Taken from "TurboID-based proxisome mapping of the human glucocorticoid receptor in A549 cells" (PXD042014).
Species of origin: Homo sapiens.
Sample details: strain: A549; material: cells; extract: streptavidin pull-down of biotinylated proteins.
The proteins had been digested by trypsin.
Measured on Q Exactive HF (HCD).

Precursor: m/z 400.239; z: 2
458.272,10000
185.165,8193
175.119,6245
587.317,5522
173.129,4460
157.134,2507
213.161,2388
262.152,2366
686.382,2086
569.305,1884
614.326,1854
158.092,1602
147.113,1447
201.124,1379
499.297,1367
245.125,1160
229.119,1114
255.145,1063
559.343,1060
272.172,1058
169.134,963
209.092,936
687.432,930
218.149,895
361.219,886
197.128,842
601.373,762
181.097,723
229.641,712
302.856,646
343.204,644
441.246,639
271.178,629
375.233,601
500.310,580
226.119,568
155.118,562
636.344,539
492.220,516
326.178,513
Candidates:
  LVEPVSR: secure
Mods: none | Molecular formula: C35H62N10O11 | Calculated mass: 798.4600 Da | Matched intensity: 66% | Bond coverage: 6 of 6 | Species: Homo sapiens | Order not fixed by the main ion series: none
Assigned peaks:
- y1-NH3+, 158.09
- int PV-CO, 169.13
- y1+, 175.12
- a2+, 185.17
- int PV, 197.13
- int VE-CO, 201.12
- b2+, 213.16
- int VE, 229.12
- y4++, 229.64
- y2-NH3+, 245.13
- y2+, 262.15
- y3+, 361.22
- y4-NH3+, 441.25
- y4+, 458.27
- y5-H2O+, 569.31
- y5+, 587.32
- y6+, 686.38